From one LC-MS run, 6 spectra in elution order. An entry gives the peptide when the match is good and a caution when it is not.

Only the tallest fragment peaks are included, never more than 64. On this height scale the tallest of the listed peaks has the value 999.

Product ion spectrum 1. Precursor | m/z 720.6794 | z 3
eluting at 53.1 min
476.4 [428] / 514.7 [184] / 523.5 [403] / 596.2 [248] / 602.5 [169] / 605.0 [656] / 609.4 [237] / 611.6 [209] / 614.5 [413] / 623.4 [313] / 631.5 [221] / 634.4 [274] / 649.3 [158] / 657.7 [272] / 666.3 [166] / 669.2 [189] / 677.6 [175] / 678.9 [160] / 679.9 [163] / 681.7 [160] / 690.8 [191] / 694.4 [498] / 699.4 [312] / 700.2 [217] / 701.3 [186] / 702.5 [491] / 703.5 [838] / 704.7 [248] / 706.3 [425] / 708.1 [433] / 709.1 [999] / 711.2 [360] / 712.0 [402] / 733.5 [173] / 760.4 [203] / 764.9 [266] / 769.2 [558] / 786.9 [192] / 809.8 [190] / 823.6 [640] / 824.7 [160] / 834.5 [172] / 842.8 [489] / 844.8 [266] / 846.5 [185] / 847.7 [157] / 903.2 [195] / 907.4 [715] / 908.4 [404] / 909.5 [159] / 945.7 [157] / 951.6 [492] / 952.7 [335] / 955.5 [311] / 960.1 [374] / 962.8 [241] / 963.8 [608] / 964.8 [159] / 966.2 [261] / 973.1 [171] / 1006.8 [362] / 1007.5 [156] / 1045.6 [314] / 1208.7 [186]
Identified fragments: y4 = 476.4, y5 +F = 623.4, y6 +A = 694.4, y7 +E = 823.6, y8 +Q = 951.6, y11^2 +QAY = 657.7, y13^2 +SQ = 764.9, b6 = 631.5, b8 +SQ = 846.5, b10 +QA = 1045.6, b10^2 = 523.5, b11 +Y = 1208.7, b11^2 = 605.0, b12^2 +Q = 669.2, b13^2 +E = 733.5, b14^2 +A = 769.2, b15^2 +F = 842.8, b16^2 +E = 907.4, b17^2 +I = 963.8, y7 iso1 = 824.7, y8 iso1 = 952.7
Peptide: QTTVSNSQQAYQEAFEISK at M+1
Match confidence: 60%
Could also be: QTTVSNSQQAYQ[Deamidated]EAFEISK 10%; QTTVSN[Deamidated]SQQAYQEAFEISK 5%; Q[Deamidated]TTVSNSQQAYQEAFEISK 5%; anything else 20%

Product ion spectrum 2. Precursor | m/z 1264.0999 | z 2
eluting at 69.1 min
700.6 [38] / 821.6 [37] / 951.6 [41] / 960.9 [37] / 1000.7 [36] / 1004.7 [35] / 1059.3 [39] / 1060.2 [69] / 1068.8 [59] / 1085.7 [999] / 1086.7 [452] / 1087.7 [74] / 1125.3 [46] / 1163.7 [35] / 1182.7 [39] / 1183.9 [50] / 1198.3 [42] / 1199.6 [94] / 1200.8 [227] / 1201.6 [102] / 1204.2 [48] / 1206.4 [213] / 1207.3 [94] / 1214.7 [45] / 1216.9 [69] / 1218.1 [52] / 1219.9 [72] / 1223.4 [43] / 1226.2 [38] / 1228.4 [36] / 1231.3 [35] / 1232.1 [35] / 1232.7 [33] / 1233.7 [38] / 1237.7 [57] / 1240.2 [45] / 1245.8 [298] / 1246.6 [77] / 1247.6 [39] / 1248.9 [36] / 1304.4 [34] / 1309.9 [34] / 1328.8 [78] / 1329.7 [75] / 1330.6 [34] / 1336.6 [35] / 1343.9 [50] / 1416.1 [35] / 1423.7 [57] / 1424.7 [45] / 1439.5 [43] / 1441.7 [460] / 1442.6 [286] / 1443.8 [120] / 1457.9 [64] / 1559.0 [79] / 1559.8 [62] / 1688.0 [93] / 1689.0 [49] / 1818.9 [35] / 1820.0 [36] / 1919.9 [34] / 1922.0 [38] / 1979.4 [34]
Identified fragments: y6 = 700.6, y9 +PQC[Carbamidomethyl] = 1085.7, y10 +D = 1200.8, y11 +K = 1328.8, y12 +E = 1457.9, y13 +T = 1559.0, y14 +E = 1688.0, y20^2 = 1206.4, b12 = 1441.7, y10-H2O = 1182.7, b7-H2O = 821.6, b12-H2O = 1423.7, b16-H2O = 1922.0, y9 iso1 = 1086.7, y10 iso1 = 1201.6, y11 iso1 = 1329.7, b12 iso1 = 1442.6, y13 iso1 = 1559.8, y14 iso1 = 1689.0
Peptide: DYIQSTMETEKDPQC[Carbamidomethyl]LLDLAR at M+1
Match confidence: 98%
PTMs: carbamidomethylation on C15; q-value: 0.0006

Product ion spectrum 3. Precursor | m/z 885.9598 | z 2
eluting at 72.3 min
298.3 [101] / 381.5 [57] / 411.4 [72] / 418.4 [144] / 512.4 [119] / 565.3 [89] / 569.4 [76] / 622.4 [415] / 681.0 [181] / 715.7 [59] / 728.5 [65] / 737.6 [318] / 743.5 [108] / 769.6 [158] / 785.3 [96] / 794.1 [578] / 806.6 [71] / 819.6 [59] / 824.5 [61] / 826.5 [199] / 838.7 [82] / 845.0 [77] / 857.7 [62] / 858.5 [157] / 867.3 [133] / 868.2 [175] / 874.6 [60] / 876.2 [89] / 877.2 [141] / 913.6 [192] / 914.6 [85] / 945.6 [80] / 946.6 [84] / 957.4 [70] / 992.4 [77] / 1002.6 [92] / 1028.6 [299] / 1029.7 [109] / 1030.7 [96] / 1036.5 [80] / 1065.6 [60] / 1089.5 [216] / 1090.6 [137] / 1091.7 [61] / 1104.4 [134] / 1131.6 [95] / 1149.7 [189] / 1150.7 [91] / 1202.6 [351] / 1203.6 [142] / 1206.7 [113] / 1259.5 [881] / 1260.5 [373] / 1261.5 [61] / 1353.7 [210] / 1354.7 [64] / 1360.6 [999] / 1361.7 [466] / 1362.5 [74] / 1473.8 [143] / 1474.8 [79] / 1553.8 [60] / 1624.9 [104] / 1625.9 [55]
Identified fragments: y4 = 418.4, y5 +F = 565.3, y6 +G = 622.4, y7 +F = 769.6, y8 +G = 826.5, y9 +S = 913.6, y10 +D = 1028.6, y11 +C[Propionamide] = 1202.6, y12 +G = 1259.5, y13 +T = 1360.6, y13^2 = 681.0, y14 +I = 1473.8, y14^2 = 737.6, y15^2 +L = 794.1, b3 +AIL = 298.3, b4 +I = 411.4, b5 +T = 512.4, b6 +G = 569.4, b7 +C[Propionamide] = 743.5, b8 +D = 858.5, b9 +S = 945.6, b10 +G = 1002.6, b11 +F = 1149.7, b12 +G = 1206.7, b13 +F = 1353.7, b15 +SL = 1553.8, b16 +A = 1624.9, y14-H2O^2 = 728.5, b11-H2O = 1131.6, p-H2O^2 = 877.2, y9 iso1 = 914.6, y10 iso1 = 1029.7, b11 iso1 = 1150.7, y11 iso1 = 1203.6, y12 iso1 = 1260.5, b13 iso1 = 1354.7, y13 iso1 = 1361.7, y14 iso1 = 1474.8, b16 iso1 = 1625.9
Peptide: AILITGC[Propionamide]DSGFGFSLAK
Match confidence: 90%
PTMs: propionamide on C7; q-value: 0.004; From protein: D-beta-hydroxybutyrate dehydrogenase, mitochondrial (Bdh1, Q80XN0)

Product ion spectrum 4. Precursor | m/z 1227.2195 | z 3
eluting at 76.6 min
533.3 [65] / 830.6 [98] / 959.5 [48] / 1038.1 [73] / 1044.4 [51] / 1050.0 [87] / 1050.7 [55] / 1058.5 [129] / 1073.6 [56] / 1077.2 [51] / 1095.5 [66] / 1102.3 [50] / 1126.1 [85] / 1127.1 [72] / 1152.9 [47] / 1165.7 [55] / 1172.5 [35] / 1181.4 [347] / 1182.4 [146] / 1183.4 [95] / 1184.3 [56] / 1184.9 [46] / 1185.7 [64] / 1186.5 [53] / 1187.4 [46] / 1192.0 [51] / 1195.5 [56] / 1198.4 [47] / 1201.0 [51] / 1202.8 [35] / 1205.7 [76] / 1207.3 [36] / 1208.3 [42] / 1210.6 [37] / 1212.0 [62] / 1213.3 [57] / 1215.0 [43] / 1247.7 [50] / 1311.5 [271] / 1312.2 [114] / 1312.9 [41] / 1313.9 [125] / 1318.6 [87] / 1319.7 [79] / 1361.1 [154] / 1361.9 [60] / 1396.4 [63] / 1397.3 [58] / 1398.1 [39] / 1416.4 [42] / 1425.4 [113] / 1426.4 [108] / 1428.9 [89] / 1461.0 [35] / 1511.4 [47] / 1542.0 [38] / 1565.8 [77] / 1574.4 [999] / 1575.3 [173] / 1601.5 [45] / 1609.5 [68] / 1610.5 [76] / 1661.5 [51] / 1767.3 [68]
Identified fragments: y8 = 830.6, y19^2 = 1038.1, y20^2 +D = 1095.5, y22^2 +GD = 1181.4, y25^2 +VM[Oxidation]I = 1361.1, y29^2 = 1574.4, y29^3 = 1050.0, b5 = 533.3, b9 = 959.5, b10 +V = 1058.5, b11 +M[Oxidation] = 1205.7, b12 +I = 1318.6, b20^2 = 1126.1, b22^2 +DG = 1212.0, b23^2 +A = 1247.7, b26^2 +QN[Deamidated]I = 1425.4, b31^2 = 1661.5, b33^2 +LV = 1767.3, b24^2 or y24^2 = 1311.5, b12 iso1 = 1319.7
Peptide: DADC[Carbamidomethyl]APEEAVM[Oxidation]IGDDC[Carbamidomethyl]RDDVDGAQN[Deamidated]IGMLGILVK
Match confidence: 45%
Could also be: DADC[Carbamidomethyl]APEEAVM[Oxidation]IGDDC[Carbamidomethyl]RDDVDGAQ[Deamidated]NIGMLGILVK 20%; anything else 35%

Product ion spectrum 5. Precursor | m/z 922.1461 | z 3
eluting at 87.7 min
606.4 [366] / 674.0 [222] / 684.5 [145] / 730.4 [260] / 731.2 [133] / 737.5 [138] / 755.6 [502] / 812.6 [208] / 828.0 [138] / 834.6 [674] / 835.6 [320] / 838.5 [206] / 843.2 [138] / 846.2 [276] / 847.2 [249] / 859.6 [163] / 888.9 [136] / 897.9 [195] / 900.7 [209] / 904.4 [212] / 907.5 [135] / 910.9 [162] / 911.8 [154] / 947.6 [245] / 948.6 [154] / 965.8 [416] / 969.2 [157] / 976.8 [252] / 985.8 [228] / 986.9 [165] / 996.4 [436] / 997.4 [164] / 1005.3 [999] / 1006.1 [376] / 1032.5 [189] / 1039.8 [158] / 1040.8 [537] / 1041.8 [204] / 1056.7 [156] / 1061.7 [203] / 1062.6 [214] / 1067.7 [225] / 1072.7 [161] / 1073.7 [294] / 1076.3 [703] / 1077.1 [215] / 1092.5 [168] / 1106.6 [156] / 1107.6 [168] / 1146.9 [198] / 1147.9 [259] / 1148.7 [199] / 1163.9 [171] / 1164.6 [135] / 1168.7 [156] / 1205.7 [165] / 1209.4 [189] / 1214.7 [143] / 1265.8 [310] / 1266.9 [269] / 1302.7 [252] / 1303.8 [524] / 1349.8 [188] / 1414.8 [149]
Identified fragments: y5 = 606.4, y7 +DL = 834.6, y8 +I = 947.6, y9 +N = 1061.7, y11 +GS = 1205.7, y13 +GS = 1349.8, y18^2 = 976.8, y19^2 +G = 1005.3, y20^2 +A = 1040.8, y21^2 +A = 1076.3, b7 = 684.5, b8 +A = 755.6, b9 +G = 812.6, b11 +IF = 1072.7, b14 +NDL = 1414.8, b20^2 = 965.8, b24^2 = 1209.4, b25^2 +I = 1265.8, b8-H2O = 737.5, y7 iso1 = 835.6, y8 iso1 = 948.6
Peptide: LVSEAIAAGIFNDLGSGSNIDLC[Carbamidomethyl]VISK at M+1
Match confidence: 45%
Could also be: LVSEAIAAGIFN[Deamidated]DLGSGSNIDLC[Carbamidomethyl]VISK 40%; anything else 15%
From protein: Proteasome subunit beta type-7 (Psmb7, P70195)

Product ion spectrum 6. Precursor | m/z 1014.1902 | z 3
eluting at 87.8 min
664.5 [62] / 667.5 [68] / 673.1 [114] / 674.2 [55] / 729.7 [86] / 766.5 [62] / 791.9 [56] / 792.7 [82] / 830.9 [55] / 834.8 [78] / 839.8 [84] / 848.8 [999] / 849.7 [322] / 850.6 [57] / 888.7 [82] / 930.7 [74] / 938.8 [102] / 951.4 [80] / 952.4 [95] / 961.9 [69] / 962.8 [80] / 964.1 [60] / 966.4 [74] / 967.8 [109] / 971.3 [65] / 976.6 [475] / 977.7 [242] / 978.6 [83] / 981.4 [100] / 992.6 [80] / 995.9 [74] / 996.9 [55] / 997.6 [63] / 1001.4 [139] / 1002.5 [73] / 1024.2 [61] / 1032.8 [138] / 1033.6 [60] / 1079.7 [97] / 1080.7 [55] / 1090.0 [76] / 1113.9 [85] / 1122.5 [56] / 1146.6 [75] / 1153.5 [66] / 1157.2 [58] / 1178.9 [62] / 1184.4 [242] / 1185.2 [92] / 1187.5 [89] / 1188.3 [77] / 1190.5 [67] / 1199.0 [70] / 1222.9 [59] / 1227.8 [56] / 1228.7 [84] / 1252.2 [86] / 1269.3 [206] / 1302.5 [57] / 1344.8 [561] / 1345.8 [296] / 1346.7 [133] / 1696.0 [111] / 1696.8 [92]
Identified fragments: y5 = 667.5, y8 +PIV = 976.6, y10 +GI = 1146.6, y12 +PT = 1344.8, y12^2 = 673.1, y13^2 +L = 729.7, y17^2 = 981.4, b9 = 966.4, b10 +I = 1079.7, b14^2 = 792.7, b15^2 +L = 848.8, b22^2 = 1187.5, b23^2 +Y = 1269.3, b16-H2O^2 = 888.7, b18-H2O^2 = 967.8, b19-H2O^2 = 1024.2, y8 iso1 = 977.7, b10 iso1 = 1080.7, y12 iso1 = 1345.8
Peptide: HLEGLSEEAIM[Oxidation]ELN[Deamidated]LPTGIPIVYELDK
Match confidence: 60%
Could also be: HLEGLSEEAIM[Oxidation]ELNLPTGIPIVYELDK at M+1 15%; anything else 25%

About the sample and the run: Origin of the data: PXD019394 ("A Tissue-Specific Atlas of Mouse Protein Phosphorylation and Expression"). Species: Mus musculus. Sample conditions: run type: fraction series; material: brain; extract: whole proteome, in-gel tryptic digest; fraction: 10. Digestion of the proteins employed trypsin. Instrument and fragmentation method: LTQ Orbitrap, CID. Low-resolution MS/MS; allow 0.5 m/z on fragment masses.